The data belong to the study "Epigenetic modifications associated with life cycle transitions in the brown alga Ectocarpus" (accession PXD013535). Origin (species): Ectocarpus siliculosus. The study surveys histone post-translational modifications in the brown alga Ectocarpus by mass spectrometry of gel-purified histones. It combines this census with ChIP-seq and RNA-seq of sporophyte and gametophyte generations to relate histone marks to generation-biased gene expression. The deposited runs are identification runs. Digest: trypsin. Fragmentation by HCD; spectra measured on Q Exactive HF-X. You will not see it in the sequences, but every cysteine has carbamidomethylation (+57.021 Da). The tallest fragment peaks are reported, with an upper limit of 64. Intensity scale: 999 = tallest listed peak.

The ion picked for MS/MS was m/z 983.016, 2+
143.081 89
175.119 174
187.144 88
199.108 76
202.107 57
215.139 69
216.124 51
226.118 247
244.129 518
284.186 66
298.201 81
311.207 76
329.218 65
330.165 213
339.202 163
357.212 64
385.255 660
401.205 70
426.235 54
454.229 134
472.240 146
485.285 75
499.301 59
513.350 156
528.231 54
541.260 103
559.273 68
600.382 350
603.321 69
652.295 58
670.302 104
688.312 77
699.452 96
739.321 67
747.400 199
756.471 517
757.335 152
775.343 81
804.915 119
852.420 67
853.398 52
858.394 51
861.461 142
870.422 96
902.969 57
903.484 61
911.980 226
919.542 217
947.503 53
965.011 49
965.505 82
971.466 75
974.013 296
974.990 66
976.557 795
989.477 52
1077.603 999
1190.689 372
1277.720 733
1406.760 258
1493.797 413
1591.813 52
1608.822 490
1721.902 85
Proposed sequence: AATLDSESLTGYGVSKPLR
Conf.: very high, 99%
Elemental formula: C85H141N23O30
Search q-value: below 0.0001
Protein match: Uncharacterized protein (Esi_0038_0115, D8LM09)
Organism: Ectocarpus siliculosus
Measured neutral mass: 1964.017 Da
Stretches of unproven order: P17-L18
Peak identities:
143.081 b2
175.119 y1
187.144 internal-TL-CO
215.139 internal-TL
226.118 b3-H2O
244.129 b3
329.218 a4
330.165 internal-TLD
339.202 b4-H2O
357.212 b4
385.255 y3
401.205 internal-ATLD
454.229 b5-H2O
472.240 b5
513.350 y4
541.260 b6-H2O
559.273 b6
600.382 y5
670.302 b7-H2O
688.312 b7
699.452 y6
747.400 y14^2+
756.471 y7
757.335 b8-H2O
775.343 b8
804.915 y15^2+
861.461 y16^2+
870.422 b9-H2O
902.969 y17-H2O^2+
911.980 y17^2+
919.542 y8
947.503 y18^2+
971.466 b10-H2O
974.013 precursor-H2O^2+
976.557 y9
989.477 b10
1077.603 y10
1190.689 y11
1277.720 y12
1406.760 y13
1493.797 y14
1608.822 y15
1721.902 y16